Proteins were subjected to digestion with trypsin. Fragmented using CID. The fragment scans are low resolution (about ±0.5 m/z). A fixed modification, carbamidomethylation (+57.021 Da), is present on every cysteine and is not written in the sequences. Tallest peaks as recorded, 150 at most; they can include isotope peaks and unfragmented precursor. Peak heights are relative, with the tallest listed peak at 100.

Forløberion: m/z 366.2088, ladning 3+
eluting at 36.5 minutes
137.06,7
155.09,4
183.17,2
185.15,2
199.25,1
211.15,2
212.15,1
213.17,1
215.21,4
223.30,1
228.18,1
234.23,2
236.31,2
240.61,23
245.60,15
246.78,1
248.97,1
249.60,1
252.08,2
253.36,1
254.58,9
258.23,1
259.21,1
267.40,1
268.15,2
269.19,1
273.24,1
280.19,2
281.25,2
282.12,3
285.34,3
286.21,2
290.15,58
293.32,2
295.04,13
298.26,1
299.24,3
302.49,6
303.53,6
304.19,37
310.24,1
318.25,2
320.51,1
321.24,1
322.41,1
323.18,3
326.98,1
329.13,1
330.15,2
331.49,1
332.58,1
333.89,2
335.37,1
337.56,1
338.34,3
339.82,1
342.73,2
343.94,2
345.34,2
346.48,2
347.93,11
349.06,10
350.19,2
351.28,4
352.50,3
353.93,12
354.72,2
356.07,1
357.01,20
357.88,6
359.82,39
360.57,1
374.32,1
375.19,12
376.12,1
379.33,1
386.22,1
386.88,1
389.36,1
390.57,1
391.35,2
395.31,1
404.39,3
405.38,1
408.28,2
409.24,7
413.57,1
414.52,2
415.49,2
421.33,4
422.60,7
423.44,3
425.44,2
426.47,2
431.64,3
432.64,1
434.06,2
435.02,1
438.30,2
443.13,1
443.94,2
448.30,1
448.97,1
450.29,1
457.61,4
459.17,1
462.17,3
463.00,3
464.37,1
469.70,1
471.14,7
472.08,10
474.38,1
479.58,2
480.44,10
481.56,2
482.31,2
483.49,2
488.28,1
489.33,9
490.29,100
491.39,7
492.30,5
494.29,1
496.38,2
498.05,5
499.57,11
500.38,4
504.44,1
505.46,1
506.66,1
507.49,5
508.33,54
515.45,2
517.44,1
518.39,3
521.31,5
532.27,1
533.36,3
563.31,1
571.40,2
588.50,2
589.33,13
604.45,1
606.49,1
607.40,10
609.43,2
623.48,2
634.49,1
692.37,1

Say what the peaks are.
y1 = 155.09 | y2 = 318.25 | y3 = 375.19 | y4 = 490.29 | y4^2+ = 245.60 | y5 = 589.33 | b4 = 508.33 | b4^2+ = 254.58 | b5 = 607.40 | b5^2+ = 304.19 | b8^2+ = 472.08 | y5^2+ or b5-H2O^2+ = 295.04 | y3 M+1 = 376.12 | y4 M+1 = 491.39

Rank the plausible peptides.
1) IR[+10.0083]EVVDGYK[+8.0142]: 99%

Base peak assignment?
The peak at m/z 490.29 comes from y4, that is, the last 4 residues (DGYK), charge 1+.

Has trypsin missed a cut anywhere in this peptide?
No site was missed.

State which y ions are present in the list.
y1, y2, y3, y4 and y5.